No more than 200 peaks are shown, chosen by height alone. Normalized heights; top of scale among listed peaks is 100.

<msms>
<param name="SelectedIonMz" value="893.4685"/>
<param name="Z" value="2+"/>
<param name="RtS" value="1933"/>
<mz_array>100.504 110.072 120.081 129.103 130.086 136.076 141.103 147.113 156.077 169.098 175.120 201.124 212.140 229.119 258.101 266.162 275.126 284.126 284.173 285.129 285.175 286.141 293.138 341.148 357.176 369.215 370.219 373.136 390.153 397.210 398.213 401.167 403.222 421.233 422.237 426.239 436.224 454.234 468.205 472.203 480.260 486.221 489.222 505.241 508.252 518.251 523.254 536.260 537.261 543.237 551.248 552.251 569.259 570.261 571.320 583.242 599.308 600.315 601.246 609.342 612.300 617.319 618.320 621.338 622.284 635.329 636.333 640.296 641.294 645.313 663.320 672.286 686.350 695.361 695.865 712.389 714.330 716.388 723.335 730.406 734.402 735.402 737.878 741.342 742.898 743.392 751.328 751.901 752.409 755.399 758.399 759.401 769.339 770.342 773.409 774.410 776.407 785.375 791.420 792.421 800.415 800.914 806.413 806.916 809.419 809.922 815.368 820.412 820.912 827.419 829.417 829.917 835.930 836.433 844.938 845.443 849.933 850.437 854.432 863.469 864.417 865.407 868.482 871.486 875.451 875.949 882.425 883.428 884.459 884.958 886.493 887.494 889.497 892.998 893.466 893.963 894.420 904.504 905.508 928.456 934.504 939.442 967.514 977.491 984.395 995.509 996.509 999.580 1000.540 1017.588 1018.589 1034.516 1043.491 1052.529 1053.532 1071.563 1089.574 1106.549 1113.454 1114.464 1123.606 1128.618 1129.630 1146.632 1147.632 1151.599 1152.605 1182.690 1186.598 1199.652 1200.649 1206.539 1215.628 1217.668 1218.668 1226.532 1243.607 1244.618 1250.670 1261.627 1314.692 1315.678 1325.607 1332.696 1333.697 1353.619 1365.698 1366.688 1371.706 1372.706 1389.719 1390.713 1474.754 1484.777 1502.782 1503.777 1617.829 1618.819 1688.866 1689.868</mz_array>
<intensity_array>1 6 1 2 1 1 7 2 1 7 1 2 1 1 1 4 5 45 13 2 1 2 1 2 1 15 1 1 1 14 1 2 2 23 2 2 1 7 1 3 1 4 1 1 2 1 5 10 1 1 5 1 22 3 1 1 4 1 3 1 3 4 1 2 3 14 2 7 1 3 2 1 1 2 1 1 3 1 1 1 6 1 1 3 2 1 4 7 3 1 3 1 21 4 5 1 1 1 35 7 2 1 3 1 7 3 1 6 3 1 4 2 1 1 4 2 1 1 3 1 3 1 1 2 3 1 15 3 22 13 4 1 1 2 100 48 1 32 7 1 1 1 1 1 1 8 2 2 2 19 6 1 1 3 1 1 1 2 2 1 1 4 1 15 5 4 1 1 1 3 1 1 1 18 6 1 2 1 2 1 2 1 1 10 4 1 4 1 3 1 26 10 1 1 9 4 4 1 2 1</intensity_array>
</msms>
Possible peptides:
  PADLGDAEILGVVDHHK [99%]
Mods: none | Molecular formula: C78H124N22O26 | Theoretical neutral mass: 1784.9057 Da | Backbone bonds with an ion: 16 of 16 | From protein: inorganic diphosphatase (ppaC, Q72BJ9) | Protein's organism: Nitratidesulfovibrio vulgaris | Neutral mass: 1784.922 Da | Termini: one end was not made by the enzyme
Fragment ions:
893.466 parent++
893.963 parent++ isotope
284.126 b3+
791.420 y7+
904.504 y8+
1389.719 y13+
421.233 y3+
569.259 b6+
884.459 parent-H2O++
769.339 b8+
1017.588 y9+
1217.668 y11+
882.425 b9+
1146.632 y10+
369.215 a4+
635.329 y5+
397.210 b4+
284.173 y2+
884.958 parent-H2O++ isotope
536.260 y4+
1390.713 y13+ isotope
1332.696 y12+
995.509 b10+
169.098 b2+
905.508 y8+ isotope
809.419 y15++
640.296 b7+
141.103 a2+
792.421 y7+ isotope
454.234 b5+
751.901 y14++
110.072 immonium H
1218.668 y11+ isotope
734.402 y6+
820.412 b16++
1018.589 y9+ isotope
551.248 b6-H2O+
773.409 y7-H2O+
1147.632 y10+ isotope
275.126 internal-HH
266.162 y2-H2O+
886.493 y8-H2O+
751.328 b8-H2O+
1128.618 y10-H2O+
617.319 y5-H2O+
844.938 y16++
1365.698 b14+
1151.599 b12+
1333.697 y12+ isotope
770.342 b8+ isotope
1617.829 y15+
1052.529 b11+
1371.706 y13-H2O+
622.284 b7-H2O+
883.428 b9+ isotope
741.342 a8+
752.409 y14++ isotope
820.912 b16++ isotope
570.261 b6+ isotope
854.432 a9+
809.922 y15++ isotope
864.417 b9-H2O+
612.300 a7+
1199.652 y11-H2O+
999.580 y9-H2O+
285.129 b3+ isotope
401.167 internal-DLGD
845.443 y16++ isotope
129.103 y1-H2O+
695.361 y13++
422.237 y3+ isotope
996.509 b10+ isotope
636.333 y5+ isotope
800.415 y15-H2O++
201.124 internal-DL-CO
426.239 a5+
403.222 y3-H2O+
286.141 internal-DLG
147.113 y1+
1250.670 b13+
742.898 y14-H2O++
1688.866 y16+
1314.692 y12-H2O+
1618.819 y15+ isotope
537.261 y4+ isotope
1372.706 y13-H2O+ isotope
977.491 b10-H2O+
373.136 internal-GDAE
518.251 y4-H2O+
967.514 a10+
370.219 a4+ isotope
774.410 y7-H2O+ isotope
800.914 y15-H2O++ isotope
229.119 internal-DL
835.930 y16-H2O++
735.402 y6+ isotope
357.176 internal-ADLG
1123.606 a12+
398.213 b4+ isotope
836.433 y16-H2O++ isotope
1152.605 b12+ isotope
1315.678 y12-NH3+
436.224 b5-H2O+
1034.516 b11-H2O+
1129.630 y10-H2O+ isotope
489.222 internal-VDHH
887.494 y8-H2O+ isotope
390.153 internal-DHH
609.342 y11++
641.294 b7+ isotope
1053.532 b11+ isotope
716.388 y6-H2O+
1200.649 y11-H2O+ isotope
618.320 y5-H2O+ isotope
552.251 b6-H2O+ isotope
285.175 y2+ isotope
695.865 y13++ isotope
1689.868 y16+ isotope
130.086 y1-NH3+

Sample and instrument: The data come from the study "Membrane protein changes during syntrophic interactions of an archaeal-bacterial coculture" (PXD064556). Organisms in this study: Nitratidesulfovibrio vulgaris str. Hildenborough and Methanococcus maripaludis S2. Protease used: trypsin. The mass spectrometer used was Orbitrap Exploris 480, with HCD as the fragmentation method.